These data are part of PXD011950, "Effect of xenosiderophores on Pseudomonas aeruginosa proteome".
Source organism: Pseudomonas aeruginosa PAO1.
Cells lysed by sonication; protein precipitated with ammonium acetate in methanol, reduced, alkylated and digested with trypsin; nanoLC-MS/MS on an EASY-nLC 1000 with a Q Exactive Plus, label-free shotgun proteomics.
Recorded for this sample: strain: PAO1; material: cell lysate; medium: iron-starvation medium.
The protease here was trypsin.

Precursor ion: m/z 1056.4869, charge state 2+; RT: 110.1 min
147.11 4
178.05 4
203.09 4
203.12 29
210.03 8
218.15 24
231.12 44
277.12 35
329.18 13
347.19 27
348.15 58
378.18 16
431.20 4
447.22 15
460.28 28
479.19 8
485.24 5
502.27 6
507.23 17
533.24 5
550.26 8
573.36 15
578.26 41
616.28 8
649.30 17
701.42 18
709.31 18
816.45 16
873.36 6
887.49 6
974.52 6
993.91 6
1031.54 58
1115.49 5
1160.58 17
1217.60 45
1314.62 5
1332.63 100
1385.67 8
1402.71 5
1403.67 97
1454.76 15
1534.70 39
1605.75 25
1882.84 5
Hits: {"MVFEAMAN[Deamidated]GEGSADQIIEAK": "99%"}
Chemical formula: C89H142N22O33S2
Calculated monoisotopic mass: 2110.9551 Da
Precursor error: +2.0 ppm
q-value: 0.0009
Protein's organism: Pseudomonas aeruginosa
Order not shown by the fragments: M1-V2
What each peak is: 147.11: y1+, 203.12: a2+, 218.15: y2+, 231.12: b2+, 277.12: internal FE, 329.18: y3-H2O+, 347.19: y3+, 348.15: internal FEA, 378.18: b3+, 447.22: internal VFEA, 460.28: y4+, 479.19: internal FEAM, 507.23: b4+, 573.36: y5+, 578.26: b5+, 701.42: y6+, 709.31: b6+, 816.45: y7+, 887.49: y8+, 974.52: y9+, 1031.54: y10+, 1160.58: y11+, 1217.60: y12+, 1314.62: y13-H2O+, 1332.63: y13+, 1385.67: y14-H2O+, 1403.67: y14+, 1534.70: y15+, 1605.75: y16+